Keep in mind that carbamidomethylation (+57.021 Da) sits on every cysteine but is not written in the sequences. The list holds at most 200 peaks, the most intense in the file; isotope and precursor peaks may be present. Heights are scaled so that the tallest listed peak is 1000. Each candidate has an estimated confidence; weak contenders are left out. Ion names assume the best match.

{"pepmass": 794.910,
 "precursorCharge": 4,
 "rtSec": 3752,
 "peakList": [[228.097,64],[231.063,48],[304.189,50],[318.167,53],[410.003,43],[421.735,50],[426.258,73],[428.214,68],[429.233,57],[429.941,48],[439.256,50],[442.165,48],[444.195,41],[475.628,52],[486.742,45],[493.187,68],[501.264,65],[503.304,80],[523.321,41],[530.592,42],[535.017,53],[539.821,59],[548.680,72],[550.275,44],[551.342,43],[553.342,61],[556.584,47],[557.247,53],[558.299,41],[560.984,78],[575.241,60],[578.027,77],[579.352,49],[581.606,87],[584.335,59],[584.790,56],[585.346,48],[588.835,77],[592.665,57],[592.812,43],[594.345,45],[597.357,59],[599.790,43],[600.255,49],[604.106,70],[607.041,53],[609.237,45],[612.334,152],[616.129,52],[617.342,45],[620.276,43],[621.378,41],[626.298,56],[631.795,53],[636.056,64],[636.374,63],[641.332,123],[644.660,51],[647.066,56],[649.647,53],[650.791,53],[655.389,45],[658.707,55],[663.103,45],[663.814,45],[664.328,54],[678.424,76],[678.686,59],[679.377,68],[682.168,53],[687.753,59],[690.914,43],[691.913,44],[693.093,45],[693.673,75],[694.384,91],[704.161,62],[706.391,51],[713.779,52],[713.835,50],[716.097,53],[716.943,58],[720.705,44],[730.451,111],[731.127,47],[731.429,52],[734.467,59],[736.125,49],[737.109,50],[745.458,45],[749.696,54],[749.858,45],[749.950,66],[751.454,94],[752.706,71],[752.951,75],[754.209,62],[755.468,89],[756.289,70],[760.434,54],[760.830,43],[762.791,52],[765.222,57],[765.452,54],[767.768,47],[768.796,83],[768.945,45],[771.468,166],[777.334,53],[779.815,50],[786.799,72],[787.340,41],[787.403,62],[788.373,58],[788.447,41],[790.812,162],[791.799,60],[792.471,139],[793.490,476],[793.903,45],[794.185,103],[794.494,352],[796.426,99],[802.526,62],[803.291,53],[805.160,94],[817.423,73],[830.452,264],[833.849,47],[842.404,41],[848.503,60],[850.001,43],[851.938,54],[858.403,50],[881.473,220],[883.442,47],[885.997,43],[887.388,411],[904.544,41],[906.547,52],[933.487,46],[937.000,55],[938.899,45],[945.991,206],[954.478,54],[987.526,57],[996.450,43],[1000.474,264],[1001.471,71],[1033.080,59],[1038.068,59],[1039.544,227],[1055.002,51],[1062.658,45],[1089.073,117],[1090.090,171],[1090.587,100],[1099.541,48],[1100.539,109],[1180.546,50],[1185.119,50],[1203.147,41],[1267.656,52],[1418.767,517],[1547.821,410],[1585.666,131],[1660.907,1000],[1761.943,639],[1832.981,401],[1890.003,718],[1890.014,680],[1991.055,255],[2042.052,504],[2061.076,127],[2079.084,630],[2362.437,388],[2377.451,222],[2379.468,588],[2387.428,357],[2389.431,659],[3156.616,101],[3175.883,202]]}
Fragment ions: 679.377 = y5, 588.835 = y9²⁺, 617.342 = y10²⁺ +G, 1418.767 = y12 +AN, 1547.821 = y13 +E, 1660.907 = y14 +L, 1761.943 = y15 +T, 881.473 = y15²⁺, 1832.981 = y16 +A, 1890.003 = y17 +G, 1991.055 = y18 +T, 1039.544 = y19²⁺ +S, 1089.073 = y20²⁺ +V, 1203.147 = y22²⁺ +DL, 428.214 = b5, 612.334 = b7 +AI, 887.388 = b9 +CD, 1000.474 = b10 +L, 1099.541 = b11 +V, 760.434 = y6-H2O, 937.000 = y17-NH3²⁺, 987.526 = y18-NH3²⁺, 2061.076 = y19-NH3, 584.335 = a7, 1001.471 = b10+i
Leading candidate: AGLADAICDLVSTGATLEANGLREVEVIYR
Estimated confidence: high
Mods: only the fixed ones; Elemental formula: C136H226N38O47S; Backbone bonds with an ion: 16 of 29; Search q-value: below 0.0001; Order taken from the database: A1-D5, A6-I7, A19-N20, L22-V25, E26-R30

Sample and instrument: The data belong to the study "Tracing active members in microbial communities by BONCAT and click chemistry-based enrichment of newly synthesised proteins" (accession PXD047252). The study covers Saccharomyces cerevisiae and Escherichia coli str. K-12 substr. W3110. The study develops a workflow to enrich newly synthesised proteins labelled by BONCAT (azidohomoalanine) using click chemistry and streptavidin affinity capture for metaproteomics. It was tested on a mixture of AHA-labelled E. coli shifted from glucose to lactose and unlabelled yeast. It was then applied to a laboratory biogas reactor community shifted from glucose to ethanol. Enzyme used for proteolysis: trypsin. Measured on Bruker Daltonics timsTOF series.